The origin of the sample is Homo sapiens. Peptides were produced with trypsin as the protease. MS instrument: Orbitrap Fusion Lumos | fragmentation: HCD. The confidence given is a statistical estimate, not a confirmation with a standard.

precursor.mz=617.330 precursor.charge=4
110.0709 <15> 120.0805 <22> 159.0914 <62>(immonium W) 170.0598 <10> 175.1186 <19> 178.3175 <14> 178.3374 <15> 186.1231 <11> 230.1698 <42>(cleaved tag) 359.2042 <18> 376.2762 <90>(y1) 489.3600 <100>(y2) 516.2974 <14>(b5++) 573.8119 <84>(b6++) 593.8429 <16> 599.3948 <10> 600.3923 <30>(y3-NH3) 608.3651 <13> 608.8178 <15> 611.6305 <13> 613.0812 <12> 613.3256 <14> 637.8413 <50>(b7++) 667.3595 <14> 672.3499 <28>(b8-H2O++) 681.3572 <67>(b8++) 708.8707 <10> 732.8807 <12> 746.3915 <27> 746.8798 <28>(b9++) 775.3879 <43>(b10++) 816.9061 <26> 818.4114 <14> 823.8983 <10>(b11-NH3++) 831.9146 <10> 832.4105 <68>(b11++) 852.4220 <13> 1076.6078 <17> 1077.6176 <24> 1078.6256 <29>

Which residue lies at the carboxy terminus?
Lysine (K).

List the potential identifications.
[TMT6plex]-NK[TMT6plex]SNEDQSMGNWQIK[TMT6plex] - high, 99%

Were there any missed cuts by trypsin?
Total missed: 1 (after K2).

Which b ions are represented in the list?
b5, b6, b7, b8, b9, b10 and b11.

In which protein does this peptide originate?
Prelamin-A/C (LMNA, P02545), residues 456 to 470.

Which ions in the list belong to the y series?
y1 and y2.